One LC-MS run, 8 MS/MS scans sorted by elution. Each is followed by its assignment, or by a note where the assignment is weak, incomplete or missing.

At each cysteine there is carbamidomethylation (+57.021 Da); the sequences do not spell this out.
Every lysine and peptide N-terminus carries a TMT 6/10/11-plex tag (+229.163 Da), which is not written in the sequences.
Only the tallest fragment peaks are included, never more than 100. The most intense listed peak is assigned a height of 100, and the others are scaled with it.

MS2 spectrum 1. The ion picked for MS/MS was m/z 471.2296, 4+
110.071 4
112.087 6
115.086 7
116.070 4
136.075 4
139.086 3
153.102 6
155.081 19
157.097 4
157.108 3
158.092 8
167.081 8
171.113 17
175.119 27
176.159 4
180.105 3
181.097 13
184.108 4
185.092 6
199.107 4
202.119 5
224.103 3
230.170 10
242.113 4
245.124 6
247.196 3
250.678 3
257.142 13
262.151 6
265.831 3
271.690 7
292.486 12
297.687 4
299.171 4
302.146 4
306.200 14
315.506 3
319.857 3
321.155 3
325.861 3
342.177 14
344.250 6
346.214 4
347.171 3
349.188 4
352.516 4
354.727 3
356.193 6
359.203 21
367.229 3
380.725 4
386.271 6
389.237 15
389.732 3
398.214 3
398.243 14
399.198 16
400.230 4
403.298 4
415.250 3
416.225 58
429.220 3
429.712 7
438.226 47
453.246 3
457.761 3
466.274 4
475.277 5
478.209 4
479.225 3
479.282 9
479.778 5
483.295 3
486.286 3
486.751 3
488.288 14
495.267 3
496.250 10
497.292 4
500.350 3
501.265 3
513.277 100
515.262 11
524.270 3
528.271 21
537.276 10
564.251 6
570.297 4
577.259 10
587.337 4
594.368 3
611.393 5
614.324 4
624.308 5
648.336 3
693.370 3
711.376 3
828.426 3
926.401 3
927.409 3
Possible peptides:
  RRS(+79.97)PS(+79.97)PTPTPGPSR	very likely, 90%
  RRS(+79.97)PSPT(+79.97)PTPGPSR	long shot, 10%
Too few site-determining ions to place the modification firmly.
Theoretical neutral mass: 1880.8862 Da; Error: +1.6 ppm; Source protein: Histone H3-like centromeric protein A (CENPA, P49450)
Fragment ions (best match):
112.087	imm(R-NH3)
155.081	internal-PG
157.097	internal-PS-CO
157.108	y1-H2O
158.092	y1-NH3
167.081	internal-PS-H2O
171.113	internal-PT-CO
175.119	y1
180.105	y3^2+
181.097	internal-PT-H2O
185.092	internal-PS
199.107	internal-PT
224.103	internal-GPS-H2O
230.170	whole tag
242.113	internal-GPS
245.124	y2-NH3
257.142	y5^2+
262.151	y2
271.690	b2^2+
306.200	b3-H3PO4^2+
342.177	y3-NH3
354.727	b4-H3PO4^2+
356.193	y7^2+
359.203	y3
386.271	b1
398.214	y4-H2O
399.198	y4-NH3
416.225	y4
438.226	b5-H3PO4^2+
478.209	b5-H2O^2+
486.751	b6-H3PO4^2+
495.267	y5-H2O
496.250	y5-NH3
513.277	y5
537.276	b7-H3PO4^2+
577.259	b7-H2O^2+
611.393	b3-H3PO4
614.324	y6
693.370	y7-H2O
711.376	y7

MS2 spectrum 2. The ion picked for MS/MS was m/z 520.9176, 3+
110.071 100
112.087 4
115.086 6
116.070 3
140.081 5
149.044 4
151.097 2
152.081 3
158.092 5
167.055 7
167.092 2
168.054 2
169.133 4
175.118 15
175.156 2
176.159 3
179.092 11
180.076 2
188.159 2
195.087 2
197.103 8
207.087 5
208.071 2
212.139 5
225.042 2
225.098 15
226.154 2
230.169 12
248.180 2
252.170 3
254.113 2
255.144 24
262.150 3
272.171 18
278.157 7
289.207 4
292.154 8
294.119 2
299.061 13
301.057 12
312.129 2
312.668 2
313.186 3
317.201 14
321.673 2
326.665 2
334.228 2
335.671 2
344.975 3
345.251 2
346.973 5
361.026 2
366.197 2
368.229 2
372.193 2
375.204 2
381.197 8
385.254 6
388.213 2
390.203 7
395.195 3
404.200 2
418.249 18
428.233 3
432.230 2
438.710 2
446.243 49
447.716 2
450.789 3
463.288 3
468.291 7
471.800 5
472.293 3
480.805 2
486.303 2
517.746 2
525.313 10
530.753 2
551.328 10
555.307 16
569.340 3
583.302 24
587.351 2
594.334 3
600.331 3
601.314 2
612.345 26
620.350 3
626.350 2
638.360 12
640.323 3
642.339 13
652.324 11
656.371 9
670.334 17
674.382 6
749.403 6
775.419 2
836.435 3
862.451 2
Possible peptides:
  SEHSHS(+79.97)TTLPR	toss-up, 60%
  SEHS(+79.97)HSTTLPR	long shot, 30%
  SEHSHST(+79.97)TLPR	long shot, 5%
Too few site-determining ions to place the modification firmly.
Source protein: Integrin beta-4 (ITGB4, P16144)
Fragment ions (best match):
110.071	imm(H)
112.087	imm(R-NH3)
158.092	y1-NH3
175.118	y1
197.103	internal-HS-CO
207.087	internal-HS-H2O
225.098	internal-HS
230.169	whole tag
255.144	y2-NH3
272.171	y2
289.207	a1
292.154	b3^2+
317.201	b1
326.665	b4-H2O^2+
335.671	b4^2+
368.229	y3-NH3
385.254	y3
395.195	b5-H2O^2+
404.200	b5^2+
418.249	a2
428.233	b2-H2O
438.710	b6-H3PO4^2+
446.243	b2
468.291	y4-H2O
486.303	y4
555.307	a3
569.340	y5-H2O
583.302	b3
587.351	y5
642.339	a4
652.324	b4-H2O
656.371	y6-H3PO4
670.334	b4

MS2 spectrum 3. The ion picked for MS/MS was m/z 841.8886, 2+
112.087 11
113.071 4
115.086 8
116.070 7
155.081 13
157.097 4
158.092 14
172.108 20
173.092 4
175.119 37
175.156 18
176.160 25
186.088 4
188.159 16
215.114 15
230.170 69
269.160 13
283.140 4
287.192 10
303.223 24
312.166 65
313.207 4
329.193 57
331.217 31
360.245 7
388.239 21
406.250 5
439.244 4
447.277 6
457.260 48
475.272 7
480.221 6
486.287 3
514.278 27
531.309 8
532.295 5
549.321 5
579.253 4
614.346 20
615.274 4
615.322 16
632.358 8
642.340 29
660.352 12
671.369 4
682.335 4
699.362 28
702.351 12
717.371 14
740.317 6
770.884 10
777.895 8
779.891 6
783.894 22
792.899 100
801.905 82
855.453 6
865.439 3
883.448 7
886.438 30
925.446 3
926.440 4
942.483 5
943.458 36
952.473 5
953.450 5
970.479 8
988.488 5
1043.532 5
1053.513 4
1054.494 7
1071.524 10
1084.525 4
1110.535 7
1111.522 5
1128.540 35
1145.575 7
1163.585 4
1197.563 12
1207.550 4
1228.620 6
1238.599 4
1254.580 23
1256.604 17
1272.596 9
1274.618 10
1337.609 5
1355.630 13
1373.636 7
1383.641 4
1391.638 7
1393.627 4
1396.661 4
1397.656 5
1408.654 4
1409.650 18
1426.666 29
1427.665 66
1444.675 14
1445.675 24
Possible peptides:
  TGS(+79.97)GQGPSSTGQPGR	near certain, 98%
Theoretical neutral mass: 1681.7624 Da; Error: +0.2 ppm; Source protein: Protein AHNAK2 (AHNAK2, Q8IVF2)
Fragment ions:
112.087	imm(R-NH3)
155.081	internal-GP
158.092	y1-NH3
175.119	y1
186.088	internal-GQ
215.114	y2-NH3
230.170	whole tag
283.140	internal-QGP
303.223	a1
312.166	y3-NH3
329.193	y3
331.217	b1
360.245	a2
388.239	b2
439.244	y4-H2O
514.278	y5
615.322	y6
642.340	b5-H3PO4
699.362	b6-H3PO4
702.351	y7
740.317	b5
792.899	prec-H3PO4^2+
883.448	b8-H3PO4
886.438	y9
925.446	y10-H2O
926.440	y10-NH3
943.458	y10
970.479	b9-H3PO4
1053.513	y11-H2O
1054.494	y11-NH3
1071.524	y11
1110.535	y12-H2O
1111.522	y12-NH3
1128.540	y12
1197.563	y13-H3PO4
1254.580	y14-H3PO4
1256.604	b12-H3PO4

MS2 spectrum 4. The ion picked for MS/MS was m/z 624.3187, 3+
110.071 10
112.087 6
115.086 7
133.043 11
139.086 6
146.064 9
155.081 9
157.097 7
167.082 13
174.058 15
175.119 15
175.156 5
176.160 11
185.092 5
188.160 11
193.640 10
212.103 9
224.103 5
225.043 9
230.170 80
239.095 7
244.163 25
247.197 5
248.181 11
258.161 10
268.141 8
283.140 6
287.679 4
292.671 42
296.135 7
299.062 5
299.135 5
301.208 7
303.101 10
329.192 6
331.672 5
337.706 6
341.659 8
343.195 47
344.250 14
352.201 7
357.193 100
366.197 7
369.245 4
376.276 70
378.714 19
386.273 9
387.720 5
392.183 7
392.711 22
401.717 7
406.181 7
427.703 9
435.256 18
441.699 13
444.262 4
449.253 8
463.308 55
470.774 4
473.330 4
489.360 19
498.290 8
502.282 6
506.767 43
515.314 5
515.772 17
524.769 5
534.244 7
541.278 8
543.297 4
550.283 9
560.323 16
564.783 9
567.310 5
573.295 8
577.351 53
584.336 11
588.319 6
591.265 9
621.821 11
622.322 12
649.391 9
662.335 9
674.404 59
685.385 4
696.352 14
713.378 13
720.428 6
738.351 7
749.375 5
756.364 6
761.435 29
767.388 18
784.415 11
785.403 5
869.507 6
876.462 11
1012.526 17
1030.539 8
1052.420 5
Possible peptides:
  RES(+79.97)EALDSPNSK	very likely, 90%
Theoretical neutral mass: 1869.9239 Da; Error: +5.5 ppm; Source protein: Ataxin-1-like (ATXN1L, P0C7T5)
Fragment ions:
112.087	imm(R-NH3)
157.097	internal-SP-CO
167.082	internal-SP-H2O
185.092	internal-SP
193.640	b1^2+
212.103	internal-PN
230.170	whole tag
258.161	b2^2+
292.671	b3-H3PO4^2+
299.135	internal-SPN
329.192	y4-NH3^2+
337.706	y4^2+
341.659	b3^2+
357.193	b4-H3PO4^2+
376.276	y1
386.273	b1
392.711	b5-H3PO4^2+
406.181	b4^2+
441.699	b5^2+
449.253	b6-H3PO4^2+
463.308	y2
498.290	b2-NH3
506.767	b7-H3PO4^2+
515.314	b2
550.283	b8-H3PO4^2+
560.323	y3-NH3
577.351	y3
584.336	b3-H3PO4
674.404	y4
713.378	b4-H3PO4
761.435	y5
784.415	b5-H3PO4
876.462	y6
1012.526	b7-H3PO4

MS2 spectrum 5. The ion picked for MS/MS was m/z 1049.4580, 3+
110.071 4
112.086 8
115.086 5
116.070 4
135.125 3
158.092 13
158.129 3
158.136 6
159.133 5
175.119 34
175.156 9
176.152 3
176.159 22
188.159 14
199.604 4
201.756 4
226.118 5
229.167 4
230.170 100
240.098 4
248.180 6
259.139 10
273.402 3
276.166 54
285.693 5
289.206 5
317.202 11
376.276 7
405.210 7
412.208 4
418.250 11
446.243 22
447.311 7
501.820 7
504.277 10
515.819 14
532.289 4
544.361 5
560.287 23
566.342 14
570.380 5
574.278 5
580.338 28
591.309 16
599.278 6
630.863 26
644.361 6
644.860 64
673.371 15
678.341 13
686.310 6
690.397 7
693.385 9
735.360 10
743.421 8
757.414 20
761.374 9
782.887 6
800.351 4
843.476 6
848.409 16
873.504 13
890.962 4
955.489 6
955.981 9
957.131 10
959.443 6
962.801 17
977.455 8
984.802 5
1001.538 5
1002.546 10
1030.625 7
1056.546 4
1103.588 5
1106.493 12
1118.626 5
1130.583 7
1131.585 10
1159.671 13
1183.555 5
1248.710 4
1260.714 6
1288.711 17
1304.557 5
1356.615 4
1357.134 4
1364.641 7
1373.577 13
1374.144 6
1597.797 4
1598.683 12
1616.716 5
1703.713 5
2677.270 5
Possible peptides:
  SENLKEEPQSS(+79.97)EEES(+79.97)M(+15.99)SSVETR	toss-up, 55%
  SENLKEEPQS(+79.97)SEEES(+79.97)M(+15.99)SSVETR	long shot, 35%
  SENLKEEPQS(+79.97)S(+79.97)EEESM(+15.99)SSVETR	long shot, 5%
Too few site-determining ions to place the modification firmly.
Source protein: Chromodomain-helicase-DNA-binding protein 9 (CHD9, Q3L8U1)
Fragment ions (best match):
112.086	imm(R-NH3)
158.092	y1-NH3
175.119	y1
226.118	internal-PQ
230.170	whole tag
259.139	y2-NH3
276.166	y2
289.206	a1
317.202	b1
405.210	y3
418.250	a2
446.243	b2
504.277	y4
515.819	b5^2+
532.289	a3
560.287	b3
574.278	y5-NH3
580.338	b6^2+
591.309	y5
644.860	b7^2+
673.371	b4
678.341	y6
693.385	b8^2+
757.414	b9^2+
761.374	y7-CH4SO
1030.625	b5
1159.671	b6
1260.714	a7
1288.711	b7

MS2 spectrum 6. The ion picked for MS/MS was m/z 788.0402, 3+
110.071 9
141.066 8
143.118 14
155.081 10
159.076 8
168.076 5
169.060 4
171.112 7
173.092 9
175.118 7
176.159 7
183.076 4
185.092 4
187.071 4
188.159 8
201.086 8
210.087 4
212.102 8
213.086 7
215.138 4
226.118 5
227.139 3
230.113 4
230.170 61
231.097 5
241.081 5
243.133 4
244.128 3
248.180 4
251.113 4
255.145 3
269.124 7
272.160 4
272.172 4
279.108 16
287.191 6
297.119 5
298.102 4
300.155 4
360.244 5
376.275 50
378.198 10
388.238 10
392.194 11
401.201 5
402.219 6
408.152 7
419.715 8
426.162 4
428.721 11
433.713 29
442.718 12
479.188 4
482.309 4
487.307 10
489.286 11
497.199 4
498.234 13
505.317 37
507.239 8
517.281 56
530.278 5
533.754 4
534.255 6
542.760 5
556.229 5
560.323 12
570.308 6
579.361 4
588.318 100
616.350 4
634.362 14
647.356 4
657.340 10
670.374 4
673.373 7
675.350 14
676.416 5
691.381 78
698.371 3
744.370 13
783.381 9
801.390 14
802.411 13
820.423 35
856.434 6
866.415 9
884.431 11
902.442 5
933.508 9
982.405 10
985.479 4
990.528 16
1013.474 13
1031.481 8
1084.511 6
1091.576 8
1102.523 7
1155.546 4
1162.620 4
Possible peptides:
  GTEASS(+79.97)GTEAATGLEGEEK	very likely, 95%
Theoretical neutral mass: 2361.0990 Da; Error: -0.1 ppm; Source protein: pre-rRNA 2'-O-ribose RNA methyltransferase FTSJ3 (FTSJ3, Q8IY81)
Fragment ions:
141.066	internal-AS-H2O
143.118	internal-GL-CO
155.081	internal-AT-H2O
159.076	internal-AS
169.060	internal-EG-H2O
171.112	internal-GL
173.092	internal-AT
183.076	internal-EA-H2O
187.071	internal-EG
201.086	internal-EA
212.102	internal-ATG-H2O
213.086	internal-TE-H2O
215.138	internal-LE-CO
226.118	internal-AAT-H2O
230.113	internal-ATG
230.170	whole tag
231.097	internal-TE
243.133	internal-LE
244.128	internal-AAT
272.160	internal-TGL
287.191	b1
300.155	internal-GLE
360.244	a2
376.275	y1
388.238	b2
401.201	internal-TGLE
487.307	y2-H2O
489.286	a3
505.317	y2
517.281	b3
560.323	a4
570.308	b4-H2O
588.318	b4
616.350	y3-H2O
634.362	y3
647.356	a5
657.340	b5-H2O
673.373	y4-H2O
675.350	b5
691.381	y4
744.370	b6-H3PO4
801.390	b7-H3PO4
802.411	y5-H2O
820.423	y5
902.442	b8-H3PO4
933.508	y6
982.405	b8-H2O
990.528	y7
1031.481	b9-H3PO4
1091.576	y8
1102.523	b10-H3PO4
1162.620	y9

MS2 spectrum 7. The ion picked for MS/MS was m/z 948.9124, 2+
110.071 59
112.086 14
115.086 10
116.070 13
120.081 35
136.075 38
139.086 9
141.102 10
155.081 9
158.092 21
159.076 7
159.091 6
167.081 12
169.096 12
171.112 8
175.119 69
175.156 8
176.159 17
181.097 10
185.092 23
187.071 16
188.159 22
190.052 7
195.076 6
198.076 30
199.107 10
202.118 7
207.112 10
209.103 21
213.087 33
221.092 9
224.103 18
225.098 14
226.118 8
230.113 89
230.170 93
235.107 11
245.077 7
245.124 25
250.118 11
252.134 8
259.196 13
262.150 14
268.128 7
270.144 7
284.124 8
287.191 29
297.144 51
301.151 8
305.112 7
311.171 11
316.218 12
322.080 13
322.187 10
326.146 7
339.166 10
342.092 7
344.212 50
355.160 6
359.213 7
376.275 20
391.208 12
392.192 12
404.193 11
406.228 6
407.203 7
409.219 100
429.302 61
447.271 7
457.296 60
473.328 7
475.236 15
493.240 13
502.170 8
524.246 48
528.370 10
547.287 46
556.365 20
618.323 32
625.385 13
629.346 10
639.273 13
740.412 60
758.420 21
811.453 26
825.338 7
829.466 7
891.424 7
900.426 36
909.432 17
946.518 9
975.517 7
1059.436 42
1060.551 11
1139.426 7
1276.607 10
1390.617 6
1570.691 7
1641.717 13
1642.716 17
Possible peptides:
  GGLVS(+79.97)DAYGEDDFSR	near certain, 99%
Theoretical neutral mass: 1895.8141 Da; Error: -2.1 ppm; Source protein: SAP30-binding protein (SAP30BP, Q9UHR5)
Fragment ions:
112.086	imm(R-NH3)
120.081	imm(F)
136.075	imm(Y)
158.092	y1-NH3
159.076	internal-DA-CO
171.112	internal-GL
175.119	y1
187.071	internal-DA
207.112	internal-AY-CO
221.092	internal-YG
230.170	whole tag
235.107	internal-AY
245.077	internal-ED
245.124	y2-NH3
259.196	a1
262.150	y2
287.191	b1
316.218	a2
344.212	b2
391.208	y3-H2O
392.192	y3-NH3
409.219	y3
429.302	a3
457.296	b3
524.246	y4
528.370	a4
556.365	b4
625.385	b5-H3PO4
639.273	y5
740.412	b6-H3PO4
811.453	b7-H3PO4
825.338	y7
891.424	b7-H2O
909.432	b7
1059.436	y9

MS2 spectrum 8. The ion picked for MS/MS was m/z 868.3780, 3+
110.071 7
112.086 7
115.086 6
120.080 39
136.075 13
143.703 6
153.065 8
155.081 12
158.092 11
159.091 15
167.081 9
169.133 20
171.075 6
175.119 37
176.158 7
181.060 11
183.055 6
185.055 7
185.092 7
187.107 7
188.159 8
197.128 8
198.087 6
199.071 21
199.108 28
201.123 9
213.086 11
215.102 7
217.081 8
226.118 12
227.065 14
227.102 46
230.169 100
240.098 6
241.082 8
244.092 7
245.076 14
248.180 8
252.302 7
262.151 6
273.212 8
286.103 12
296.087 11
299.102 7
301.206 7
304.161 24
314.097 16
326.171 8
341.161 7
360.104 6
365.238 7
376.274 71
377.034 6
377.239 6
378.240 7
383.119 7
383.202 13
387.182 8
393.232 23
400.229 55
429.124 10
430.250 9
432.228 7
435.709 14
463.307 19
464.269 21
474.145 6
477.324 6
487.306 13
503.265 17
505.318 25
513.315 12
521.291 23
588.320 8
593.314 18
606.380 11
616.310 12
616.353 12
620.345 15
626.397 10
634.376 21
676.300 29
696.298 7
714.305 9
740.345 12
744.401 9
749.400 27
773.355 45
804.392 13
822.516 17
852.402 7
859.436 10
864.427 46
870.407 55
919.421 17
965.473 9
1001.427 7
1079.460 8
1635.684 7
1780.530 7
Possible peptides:
  YAGLDDTDS(+79.97)EDELPPGWEER	very likely, 85%
Theoretical neutral mass: 2602.0951 Da; Error: +6.5 ppm; Source protein: WW domain-containing oxidoreductase (WWOX, Q9NZC7)
Fragment ions:
112.086	imm(R-NH3)
136.075	imm(Y)
158.092	y1-NH3
159.091	imm(W)
175.119	y1
230.169	whole tag
304.161	y2
341.161	internal-PGW
365.238	a1
387.182	y6^2+
393.232	b1
435.709	y7^2+
464.269	b2
521.291	b3
606.380	a4
634.376	b4
676.300	y5
696.298	internal-PPGWEE
749.400	b5
773.355	y6
852.402	y7-H2O
864.427	b6
870.407	y7
965.473	b7

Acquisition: The material is from Homo sapiens. Protein digestion was performed with trypsin. Instrument: Q Exactive.